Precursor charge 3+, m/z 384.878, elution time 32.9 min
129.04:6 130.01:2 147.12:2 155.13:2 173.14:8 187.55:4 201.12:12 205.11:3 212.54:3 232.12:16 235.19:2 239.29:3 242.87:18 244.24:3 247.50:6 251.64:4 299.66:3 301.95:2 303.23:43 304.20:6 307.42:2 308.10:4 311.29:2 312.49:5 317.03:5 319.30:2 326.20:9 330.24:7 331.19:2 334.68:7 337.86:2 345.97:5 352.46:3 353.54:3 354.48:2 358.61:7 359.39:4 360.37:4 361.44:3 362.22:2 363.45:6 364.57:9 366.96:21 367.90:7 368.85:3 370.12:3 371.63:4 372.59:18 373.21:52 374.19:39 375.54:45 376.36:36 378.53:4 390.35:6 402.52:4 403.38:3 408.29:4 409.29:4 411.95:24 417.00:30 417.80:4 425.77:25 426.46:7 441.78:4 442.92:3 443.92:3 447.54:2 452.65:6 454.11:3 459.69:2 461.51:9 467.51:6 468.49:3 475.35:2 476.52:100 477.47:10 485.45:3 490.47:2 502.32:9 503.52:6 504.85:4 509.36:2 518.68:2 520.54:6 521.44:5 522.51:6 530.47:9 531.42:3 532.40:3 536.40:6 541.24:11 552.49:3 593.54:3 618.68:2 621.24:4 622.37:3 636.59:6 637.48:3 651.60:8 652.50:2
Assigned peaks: y2 (232.12), y3 (303.23), y5 (502.32), y7^2 (372.59), b2 (173.14), b4 (409.29), b6^2 (326.20), b8^2 (425.77), b9^2 (461.51), b8-18^2 (417.00)
Proposed sequence: TAHVIEQAAGR [fairly confident, 90%]
Modifications: none
Formula: C48H81N17O16
Theoretical neutral mass: 1151.6047 Da
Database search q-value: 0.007
Protein match: Glutamyl-tRNA(Gln) amidotransferase subunit A (gatA, B5ZMJ0)
Location: 476-486
Protein's organism: Rhizobium leguminosarum
Order not fixed by the main ion series: T1-A2, H3-V4, I5-E6, Q7-A8, G10-R11

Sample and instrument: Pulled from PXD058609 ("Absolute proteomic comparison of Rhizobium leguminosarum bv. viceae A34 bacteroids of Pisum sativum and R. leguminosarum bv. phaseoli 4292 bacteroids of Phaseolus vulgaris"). Sample details: material: root nodule bacteroids. The proteins underwent trypsin digestion. Measured on LTQ Orbitrap (CID). Fragment masses are of low resolution, good to about 0.5 m/z.